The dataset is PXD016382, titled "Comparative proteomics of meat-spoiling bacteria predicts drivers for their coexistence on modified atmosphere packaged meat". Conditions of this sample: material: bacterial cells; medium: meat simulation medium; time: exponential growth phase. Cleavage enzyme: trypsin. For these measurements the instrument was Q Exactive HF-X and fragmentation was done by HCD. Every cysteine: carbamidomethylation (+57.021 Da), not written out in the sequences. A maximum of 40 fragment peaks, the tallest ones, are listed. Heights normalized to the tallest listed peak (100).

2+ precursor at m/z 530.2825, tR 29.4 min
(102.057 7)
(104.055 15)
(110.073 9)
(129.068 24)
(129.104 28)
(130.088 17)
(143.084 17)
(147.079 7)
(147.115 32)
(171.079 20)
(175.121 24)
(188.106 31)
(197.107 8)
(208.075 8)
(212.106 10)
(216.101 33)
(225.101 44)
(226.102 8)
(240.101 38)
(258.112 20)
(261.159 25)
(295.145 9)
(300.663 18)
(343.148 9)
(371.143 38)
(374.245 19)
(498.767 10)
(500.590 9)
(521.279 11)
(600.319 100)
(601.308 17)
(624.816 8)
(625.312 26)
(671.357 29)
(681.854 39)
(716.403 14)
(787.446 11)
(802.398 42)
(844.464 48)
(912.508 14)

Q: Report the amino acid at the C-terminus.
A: Lysine, K.

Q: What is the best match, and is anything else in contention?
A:
1. NTGADQVLNK | 0.99

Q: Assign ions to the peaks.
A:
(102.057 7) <?>
(104.055 15) <?>
(110.073 9) <?>
(129.068 24) <?>
(129.104 28) <y1-H2O>
(130.088 17) <y1-NH3>
(143.084 17) <?>
(147.079 7) <?>
(147.115 32) <y1>
(171.079 20) <?>
(175.121 24) <?>
(188.106 31) <a2>
(197.107 8) <?>
(208.075 8) <?>
(212.106 10) <?>
(216.101 33) <b2>
(225.101 44) <?>
(226.102 8) <?>
(240.101 38) <?>
(258.112 20) <?>
(261.159 25) <y2>
(295.145 9) <?>
(300.663 18) <?>
(343.148 9) <?>
(371.143 38) <?>
(374.245 19) <y3>
(498.767 10) <?>
(500.590 9) <?>
(521.279 11) <precursor-H2O^2+>
(600.319 100) <?>
(601.308 17) <?>
(624.816 8) <?>
(625.312 26) <?>
(671.357 29) <?>
(681.854 39) <?>
(716.403 14) <y6>
(787.446 11) <y7>
(802.398 42) <?>
(844.464 48) <y8>
(912.508 14) <?>